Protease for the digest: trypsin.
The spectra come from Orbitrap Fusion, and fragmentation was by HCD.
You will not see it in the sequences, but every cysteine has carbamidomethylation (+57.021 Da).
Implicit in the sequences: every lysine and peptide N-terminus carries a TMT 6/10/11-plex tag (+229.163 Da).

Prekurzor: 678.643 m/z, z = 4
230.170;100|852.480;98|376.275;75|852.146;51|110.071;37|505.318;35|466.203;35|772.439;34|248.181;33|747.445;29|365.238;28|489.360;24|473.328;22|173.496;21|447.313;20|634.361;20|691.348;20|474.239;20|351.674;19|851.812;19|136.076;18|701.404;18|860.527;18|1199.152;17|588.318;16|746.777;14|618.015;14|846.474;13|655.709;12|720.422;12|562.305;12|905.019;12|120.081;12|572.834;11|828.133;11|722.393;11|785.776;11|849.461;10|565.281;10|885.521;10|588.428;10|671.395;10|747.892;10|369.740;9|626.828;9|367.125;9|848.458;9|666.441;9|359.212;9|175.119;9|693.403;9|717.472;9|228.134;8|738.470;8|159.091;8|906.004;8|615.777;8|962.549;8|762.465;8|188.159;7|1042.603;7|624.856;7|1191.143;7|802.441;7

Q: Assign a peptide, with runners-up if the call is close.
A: EDKYEEEIKLLEEK
Assignment confidence: very strong, 99%

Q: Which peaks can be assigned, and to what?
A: 136.076 -> Imm-Y, 230.170 -> tag ion, 359.212 -> b1, 376.275 -> y1, 474.239 -> b2, 505.318 -> y2, 562.305 -> b5^2, 618.015 -> b9^3, 626.828 -> b6^2, 634.361 -> y3, 655.709 -> b10^3, 691.348 -> b7^2, 693.403 -> b11^3, 746.777 -> y12^3, 747.445 -> y4, 747.892 -> b8^2, 860.527 -> y5

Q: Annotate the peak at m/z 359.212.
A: Peak m/z 359.212 -> b1: the first residue (E), charge 1+.

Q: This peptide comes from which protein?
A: Tropomyosin 2 (TPM2, A0A8D0ZN20), residues 293 to 306; number of other genes with the same peptide: 1.